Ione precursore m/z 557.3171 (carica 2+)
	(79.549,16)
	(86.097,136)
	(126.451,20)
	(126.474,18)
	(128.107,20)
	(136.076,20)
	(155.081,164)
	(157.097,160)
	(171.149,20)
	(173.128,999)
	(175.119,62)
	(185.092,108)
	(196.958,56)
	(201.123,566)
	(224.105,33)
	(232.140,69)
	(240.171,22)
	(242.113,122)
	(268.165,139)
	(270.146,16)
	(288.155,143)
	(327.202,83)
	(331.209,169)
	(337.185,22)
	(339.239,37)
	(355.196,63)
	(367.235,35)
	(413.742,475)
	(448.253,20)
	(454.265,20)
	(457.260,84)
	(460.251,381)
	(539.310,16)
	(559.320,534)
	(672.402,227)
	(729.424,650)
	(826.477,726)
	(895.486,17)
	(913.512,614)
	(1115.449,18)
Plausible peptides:
1. SISPGLVEVGR (confidence 0.99)
Theoretical neutral mass: 1112.6190 Da | Matched intensity: 94% | Bond coverage: 9 of 10 | From protein: Short chain dehydrogenase (SMACR_01191, A0A8S8ZXZ9) | Position in protein: 196-206 | Taxon: Sordaria macrospora | Neutral mass: 1112.620 Da | Peptide ends: one end was not made by the enzyme
Explained peaks:
  86.097 imm(L/I)
  155.081 internal PG
  157.097 internal VG
  173.128 a2
  175.119 y1
  185.092 internal SP
  201.123 b2
  224.105 internal SPG-H2O
  232.140 y2
  242.113 internal SPG
  268.165 internal PGL
  270.146 b3-H2O
  288.155 b3
  331.209 y3
  355.196 internal ISPG
  367.235 internal PGLV
  413.742 y8++
  448.253 y9-H2O++
  457.260 y9++
  460.251 y4
  559.320 y5
  672.402 y6
  729.424 y7
  826.477 y8
  913.512 y9

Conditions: organism=Sordaria macrospora. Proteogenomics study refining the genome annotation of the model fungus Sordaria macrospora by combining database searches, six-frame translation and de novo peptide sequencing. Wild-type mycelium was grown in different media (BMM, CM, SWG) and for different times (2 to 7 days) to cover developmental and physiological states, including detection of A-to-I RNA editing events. Digestion protease: trypsin.